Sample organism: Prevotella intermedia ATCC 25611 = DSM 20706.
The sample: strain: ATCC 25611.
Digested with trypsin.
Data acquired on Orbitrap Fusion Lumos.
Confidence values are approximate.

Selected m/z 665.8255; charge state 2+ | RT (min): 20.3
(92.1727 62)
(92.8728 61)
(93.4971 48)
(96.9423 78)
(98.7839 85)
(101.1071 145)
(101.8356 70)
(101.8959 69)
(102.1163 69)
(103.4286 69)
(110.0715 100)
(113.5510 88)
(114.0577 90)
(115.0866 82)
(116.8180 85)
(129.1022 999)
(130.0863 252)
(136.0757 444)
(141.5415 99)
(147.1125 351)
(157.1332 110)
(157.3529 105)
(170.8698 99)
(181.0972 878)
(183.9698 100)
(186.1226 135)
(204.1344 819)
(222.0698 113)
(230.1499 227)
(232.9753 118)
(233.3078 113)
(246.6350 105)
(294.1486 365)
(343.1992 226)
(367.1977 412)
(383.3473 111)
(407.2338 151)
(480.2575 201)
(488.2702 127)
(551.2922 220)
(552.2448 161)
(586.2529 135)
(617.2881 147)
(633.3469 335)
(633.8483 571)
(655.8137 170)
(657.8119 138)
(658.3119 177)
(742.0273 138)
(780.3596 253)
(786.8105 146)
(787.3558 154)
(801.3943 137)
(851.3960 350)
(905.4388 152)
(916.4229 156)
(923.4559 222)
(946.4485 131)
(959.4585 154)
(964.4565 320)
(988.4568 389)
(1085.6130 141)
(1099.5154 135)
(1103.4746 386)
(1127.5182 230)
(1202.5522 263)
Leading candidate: KVDHAYSYYGK - 99%
Formula: C62H87N15O18
Calculated mass: 1329.6354 Da
Explained intensity: 51%
Cleavages seen: 10 of 10
Precursor neutral mass: 1329.636 Da
Fragment ions:
147.1125	y1
204.1344	y2
367.1977	y3
617.2881	y5
780.3596	y6
851.3960	y7
988.4568	y8
1103.4746	y9
552.2448	y9^2+
1202.5522	y10
343.1992	b3
480.2575	b4
551.2922	b5
801.3943	b7
964.4565	b8
1127.5182	b9
129.1022	y1-H2O
130.0863	y1-NH3
186.1226	y2-H2O
946.4485	b8-H2O
101.1071	a1
110.0715	imm. H
136.0757	imm. Y